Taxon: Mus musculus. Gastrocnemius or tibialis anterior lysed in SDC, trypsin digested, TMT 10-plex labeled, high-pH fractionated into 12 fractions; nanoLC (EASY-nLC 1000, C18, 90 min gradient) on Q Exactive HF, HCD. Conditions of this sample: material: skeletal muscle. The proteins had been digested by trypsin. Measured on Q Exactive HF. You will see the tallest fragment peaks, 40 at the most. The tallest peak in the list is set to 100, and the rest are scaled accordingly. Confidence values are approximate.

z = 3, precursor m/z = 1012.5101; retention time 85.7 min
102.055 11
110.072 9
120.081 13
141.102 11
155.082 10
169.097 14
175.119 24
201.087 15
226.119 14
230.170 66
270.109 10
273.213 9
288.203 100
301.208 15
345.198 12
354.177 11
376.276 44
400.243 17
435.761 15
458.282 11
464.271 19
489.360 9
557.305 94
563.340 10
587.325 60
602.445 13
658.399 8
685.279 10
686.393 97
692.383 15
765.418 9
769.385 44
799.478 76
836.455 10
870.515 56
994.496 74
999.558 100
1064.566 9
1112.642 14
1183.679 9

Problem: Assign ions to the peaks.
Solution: imm(E) = 102.055 | internal PA-CO = 141.102 | internal PG = 155.082 | internal PA = 169.097 | y(1) = 175.119 | internal AE = 201.087 | internal PAG = 226.119 | cleaved tag = 230.170 | internal DPG = 270.109 | y(2) = 288.203 | b(1) = 345.198 | internal PAGQ = 354.177 | b(2) = 458.282 | y(5) = 557.305 | b(3) = 587.325 | a(4) = 658.399 | b(4) = 686.393 | y(7) = 769.385 | b(5) = 799.478 | b(6) = 870.515 | y(10) = 994.496 | b(7) = 999.558 | b(8) = 1112.642 | b(9) = 1183.679

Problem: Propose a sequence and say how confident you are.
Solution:
- [TMT6plex]-DLEVLAEIASSPAGQTDDPGAPDGPDLR 0.99

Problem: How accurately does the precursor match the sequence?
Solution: The theoretical m/z is 1012.5051, which gives an error of +5.0 ppm.

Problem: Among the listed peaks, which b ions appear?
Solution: b1, b2, b3, b4, b5, b6, b7, b8 and b9.